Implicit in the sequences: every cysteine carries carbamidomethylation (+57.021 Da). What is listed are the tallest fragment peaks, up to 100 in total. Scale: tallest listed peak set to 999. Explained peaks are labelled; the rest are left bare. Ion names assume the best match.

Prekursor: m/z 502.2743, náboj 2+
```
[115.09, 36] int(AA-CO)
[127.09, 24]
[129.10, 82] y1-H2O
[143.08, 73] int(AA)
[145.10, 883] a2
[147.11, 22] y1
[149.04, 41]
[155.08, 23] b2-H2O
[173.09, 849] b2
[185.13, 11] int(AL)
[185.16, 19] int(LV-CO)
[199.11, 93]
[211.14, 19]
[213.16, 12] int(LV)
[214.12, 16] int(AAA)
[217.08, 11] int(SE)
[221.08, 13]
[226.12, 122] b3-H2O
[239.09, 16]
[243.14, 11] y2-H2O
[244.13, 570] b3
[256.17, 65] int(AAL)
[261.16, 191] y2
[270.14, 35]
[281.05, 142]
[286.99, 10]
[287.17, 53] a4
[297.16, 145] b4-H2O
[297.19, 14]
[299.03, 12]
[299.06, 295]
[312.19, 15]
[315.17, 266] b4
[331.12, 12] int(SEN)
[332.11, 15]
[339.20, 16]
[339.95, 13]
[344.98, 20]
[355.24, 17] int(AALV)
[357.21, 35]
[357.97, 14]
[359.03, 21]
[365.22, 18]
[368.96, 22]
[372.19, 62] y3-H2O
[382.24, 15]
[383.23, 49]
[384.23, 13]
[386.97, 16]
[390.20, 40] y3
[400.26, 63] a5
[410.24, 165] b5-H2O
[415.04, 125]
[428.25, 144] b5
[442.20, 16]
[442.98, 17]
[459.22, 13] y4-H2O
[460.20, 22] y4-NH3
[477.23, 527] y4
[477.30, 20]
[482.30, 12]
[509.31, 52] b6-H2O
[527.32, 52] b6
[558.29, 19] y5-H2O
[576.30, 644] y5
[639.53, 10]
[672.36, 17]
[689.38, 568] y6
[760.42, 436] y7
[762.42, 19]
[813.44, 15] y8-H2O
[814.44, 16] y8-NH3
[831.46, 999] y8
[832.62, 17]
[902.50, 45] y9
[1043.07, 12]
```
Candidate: TAAALVSENK [0.99]
Mods: none | Monoisotopic mass: 1002.5346 Da | Mass error: -0.5 ppm | Intensity explained: 85% | Backbone bonds with an ion: 9 of 9 | Protein: Histidine ammonia-lyase (HAL, P42357) | Protein positions: 502-511 | Species: Homo sapiens | Precursor neutral mass: 1002.534 Da | Residues whose order the peaks leave open: none

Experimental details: The origin of the sample is Homo sapiens. Fragmentation technique: HCD.